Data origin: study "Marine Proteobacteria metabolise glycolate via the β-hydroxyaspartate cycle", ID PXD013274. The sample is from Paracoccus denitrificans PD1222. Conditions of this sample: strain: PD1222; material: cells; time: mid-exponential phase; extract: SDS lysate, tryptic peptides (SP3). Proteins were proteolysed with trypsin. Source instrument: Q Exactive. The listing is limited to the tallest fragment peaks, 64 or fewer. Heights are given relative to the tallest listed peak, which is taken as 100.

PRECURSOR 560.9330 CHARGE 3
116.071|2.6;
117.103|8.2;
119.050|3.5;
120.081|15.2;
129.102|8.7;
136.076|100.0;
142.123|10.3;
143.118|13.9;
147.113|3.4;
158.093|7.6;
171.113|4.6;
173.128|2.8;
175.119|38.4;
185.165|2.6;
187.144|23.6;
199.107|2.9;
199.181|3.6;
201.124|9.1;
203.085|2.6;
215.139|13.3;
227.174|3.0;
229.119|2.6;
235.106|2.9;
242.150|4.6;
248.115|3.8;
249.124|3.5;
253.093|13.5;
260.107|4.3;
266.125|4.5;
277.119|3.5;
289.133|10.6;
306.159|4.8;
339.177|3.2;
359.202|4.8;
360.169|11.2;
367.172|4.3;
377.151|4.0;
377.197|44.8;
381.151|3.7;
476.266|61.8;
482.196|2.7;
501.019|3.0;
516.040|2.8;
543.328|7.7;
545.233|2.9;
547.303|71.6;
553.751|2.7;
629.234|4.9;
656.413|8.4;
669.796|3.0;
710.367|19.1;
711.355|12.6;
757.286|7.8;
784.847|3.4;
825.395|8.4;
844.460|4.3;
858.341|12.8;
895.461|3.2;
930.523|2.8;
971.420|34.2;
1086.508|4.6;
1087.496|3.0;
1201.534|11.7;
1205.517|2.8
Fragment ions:
- y(1), 175.119
- y(2), 306.159
- y(3), 377.197
- y(4), 476.266
- y(5), 547.303
- y(6), 710.367
- y(7), 825.395
- y(9), 1086.508
- y(10), 1201.534
- y(11)(2+), 669.796
- b(2), 215.139
- b(9), 971.420
- b(11), 1205.517
- y(1)-17, 158.093
- y(2)-17, 289.133
- y(3)-17, 360.169
- a(2), 187.144
- int. AV-28, 143.118
- int. AV, 171.113
- int. AM, 203.085
- int. YA, 235.106
- int. AVA, 242.150
- int. HD, 253.093
- int. GAH, 266.125
- int. TGAH, 367.172
- int. GAHD, 381.151
- immonium F, 120.081
- immonium Y, 136.076
Matches: {"ITGAHDFNDYAVAMR": "99%"}
Molecular formula: C73H109N21O23S
Calculated monoisotopic mass: 1679.7726 Da
Precursor error: +2.7 ppm
Matched intensity: 76%
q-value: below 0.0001
Neutral mass: 1679.777 Da
Stretches of unproven order: I1-T2, G3-A4, F7-N8